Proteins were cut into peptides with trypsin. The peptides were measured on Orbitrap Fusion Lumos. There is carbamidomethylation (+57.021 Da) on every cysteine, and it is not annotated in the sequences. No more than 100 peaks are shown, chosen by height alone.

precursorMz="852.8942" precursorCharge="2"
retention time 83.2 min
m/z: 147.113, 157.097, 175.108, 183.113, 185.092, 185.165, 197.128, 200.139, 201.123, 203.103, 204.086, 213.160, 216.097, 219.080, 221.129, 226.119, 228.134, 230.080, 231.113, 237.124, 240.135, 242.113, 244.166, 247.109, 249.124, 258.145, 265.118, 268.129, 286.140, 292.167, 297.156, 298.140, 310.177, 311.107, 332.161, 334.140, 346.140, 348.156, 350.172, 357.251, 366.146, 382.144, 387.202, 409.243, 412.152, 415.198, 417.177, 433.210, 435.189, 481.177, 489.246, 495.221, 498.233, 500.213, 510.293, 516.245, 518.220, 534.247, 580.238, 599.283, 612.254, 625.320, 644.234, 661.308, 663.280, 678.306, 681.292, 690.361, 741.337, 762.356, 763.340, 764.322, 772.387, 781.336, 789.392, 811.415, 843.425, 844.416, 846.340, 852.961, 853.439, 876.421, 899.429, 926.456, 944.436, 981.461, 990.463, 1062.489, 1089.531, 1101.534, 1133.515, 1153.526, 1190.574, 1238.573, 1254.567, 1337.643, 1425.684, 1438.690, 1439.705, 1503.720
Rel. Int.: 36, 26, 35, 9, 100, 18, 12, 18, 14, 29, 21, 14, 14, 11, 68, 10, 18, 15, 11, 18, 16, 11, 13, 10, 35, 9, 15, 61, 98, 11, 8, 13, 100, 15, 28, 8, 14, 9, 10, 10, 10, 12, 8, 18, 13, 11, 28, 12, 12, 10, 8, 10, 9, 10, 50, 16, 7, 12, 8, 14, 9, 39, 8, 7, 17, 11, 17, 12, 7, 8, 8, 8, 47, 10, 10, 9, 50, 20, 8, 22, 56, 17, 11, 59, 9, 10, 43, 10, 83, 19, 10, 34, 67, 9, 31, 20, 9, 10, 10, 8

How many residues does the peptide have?
14 amino acid residues.

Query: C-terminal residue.
Lysine (K)

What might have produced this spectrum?
- TTTFTYM[Oxidation]AFDTVYK (firm)

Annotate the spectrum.
310.177 is y2; 185.092 is b2-H2O; 286.140 is b3-H2O; 1089.531 is y9-CH4SO; 1190.574 is y10-CH4SO; 926.456 is y8-CH4SO; 510.293 is y4; 843.425 is y7; 772.387 is y6; 990.463 is y8; 625.320 is y5; 147.113 is y1; 175.108 is a2; 1153.526 is y9; 1254.567 is y10; 203.103 is b2; 332.161 is internal TTF-H2O; 1337.643 is y11-CH4SO; 409.243 is y3; 412.152 is internal TYM[Oxidation]; 382.144 is internal YM[Oxidation]A; 435.189 is internal AFDT; 433.210 is b4-H2O; 292.167 is y2-H2O; 481.177 is internal M[Oxidation]AFD; 1438.690 is y12-CH4SO; 350.172 is internal TTF; 366.146 is internal M[Oxidation]AF; 1439.705 is y12-CH4SO M+1; 334.140 is internal AFD

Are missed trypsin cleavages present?
None.

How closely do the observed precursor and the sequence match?
The m/z calculates to 852.8949, so the error is -0.8 ppm.

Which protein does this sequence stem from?
Mitochondrial fission process protein 1 (g.19534, A0A1B6EPE1, Cuerna arida), residues 39 to 52.

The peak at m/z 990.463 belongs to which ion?
m/z 990.463 = y8; the last 8 residues (MAFDTVYK), charge 1+.